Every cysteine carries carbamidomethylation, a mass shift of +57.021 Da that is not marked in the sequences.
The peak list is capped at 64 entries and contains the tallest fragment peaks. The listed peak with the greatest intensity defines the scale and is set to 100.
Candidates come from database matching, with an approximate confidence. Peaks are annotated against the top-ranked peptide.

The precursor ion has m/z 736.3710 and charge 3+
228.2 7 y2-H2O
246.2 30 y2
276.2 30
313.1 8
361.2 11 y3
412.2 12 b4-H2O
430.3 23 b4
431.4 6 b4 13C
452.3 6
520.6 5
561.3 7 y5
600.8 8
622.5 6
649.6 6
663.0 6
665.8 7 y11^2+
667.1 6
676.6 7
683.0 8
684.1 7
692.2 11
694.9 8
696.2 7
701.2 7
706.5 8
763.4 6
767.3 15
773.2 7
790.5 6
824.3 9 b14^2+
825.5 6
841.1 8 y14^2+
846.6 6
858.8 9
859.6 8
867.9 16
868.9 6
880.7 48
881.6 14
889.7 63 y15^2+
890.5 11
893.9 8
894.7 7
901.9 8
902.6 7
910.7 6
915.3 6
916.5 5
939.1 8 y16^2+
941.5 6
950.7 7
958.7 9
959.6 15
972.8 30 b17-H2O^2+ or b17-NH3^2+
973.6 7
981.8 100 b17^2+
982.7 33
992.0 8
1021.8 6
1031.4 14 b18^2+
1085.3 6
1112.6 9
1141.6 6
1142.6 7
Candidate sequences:
- SDKVPPPRDLQFVEVTDVK + a calcium ion in place of two protons (+37.947 Da) (site open) (90%)
Neutral mass: 2206.091 Da

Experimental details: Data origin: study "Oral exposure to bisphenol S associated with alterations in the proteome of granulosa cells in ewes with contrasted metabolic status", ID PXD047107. Taxonomy: Ovis aries. The sample: strain: Ile-de-France; material: granulosa cells from preovulatory follicles; fraction: gel band 1. Digested with trypsin. Mass spectrometer used: LTQ Orbitrap Velos. Fragment m/z values are accurate only to about 0.5.